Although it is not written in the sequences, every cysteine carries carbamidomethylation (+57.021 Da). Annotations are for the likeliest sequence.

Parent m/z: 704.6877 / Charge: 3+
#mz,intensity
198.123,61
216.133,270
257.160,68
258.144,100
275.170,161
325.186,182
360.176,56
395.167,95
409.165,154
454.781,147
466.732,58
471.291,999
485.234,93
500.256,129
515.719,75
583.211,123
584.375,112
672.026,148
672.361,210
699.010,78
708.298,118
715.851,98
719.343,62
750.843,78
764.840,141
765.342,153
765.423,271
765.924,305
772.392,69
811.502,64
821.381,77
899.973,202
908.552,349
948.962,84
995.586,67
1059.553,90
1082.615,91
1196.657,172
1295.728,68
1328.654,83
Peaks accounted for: 275.17 -> y2 +QK, 471.29 -> y4 +PV, 584.38 -> y5 +I, 811.50 -> y7 +NL, 908.55 -> y8 +P, 454.78 -> y8(2+), 995.59 -> y9 +S, 1082.62 -> y10 +S, 1196.66 -> y11 +N, 1295.73 -> y12 +V, 765.42 -> y14(2+) +PH, 948.96 -> y17(2+) +S(+79.97)AE, 216.13 -> b2 +SK, 583.21 -> b5 +S(+79.97)AE, 409.17 -> b7(2+) +PH, 515.72 -> b9(2+) +VN, 708.30 -> b13(2+), 764.84 -> b14(2+) +L, 821.38 -> b15(2+) +I, 257.16 -> y2-H2O, 258.14 -> y2-NH3, 899.97 -> y17-H3PO4(2+), 198.12 -> b2-H2O, 485.23 -> b5-H3PO4, 719.34 -> b7-H3PO4, 360.18 -> b7-H3PO4(2+), 466.73 -> b9-H3PO4(2+), 715.85 -> b14-H3PO4(2+), 772.39 -> b15-H3PO4(2+), 672.03 -> precursor-H3PO4(3+), 699.01 -> precursor-NH3(3+), 325.19 -> internal PNL, 672.36 -> precursor-H3PO4(3+)+i, 765.34 -> b14(2+)+i, 765.92 -> y14(2+)+i
Top hit: SKS(+79.97)AEPHVNSSPNLIPVQK (confident)
Formula: C88H147N26O32P | Calculated monoisotopic mass: 2111.0412 Da | Precursor mass error: +0.0 ppm | Intensity explained: 92% | Precursor neutral mass: 2111.041 Da | Stretches of unproven order: S1-K2, S3-E5, P6-H7, P16-V17, Q18-K19

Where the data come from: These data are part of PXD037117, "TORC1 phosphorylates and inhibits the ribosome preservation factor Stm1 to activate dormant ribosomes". The study covers Saccharomyces cerevisiae and Homo sapiens. Sample details: extract: phosphopeptides (Fe(III)-IMAC enrichment). Measurements were performed with Orbitrap Fusion Lumos as the instrument.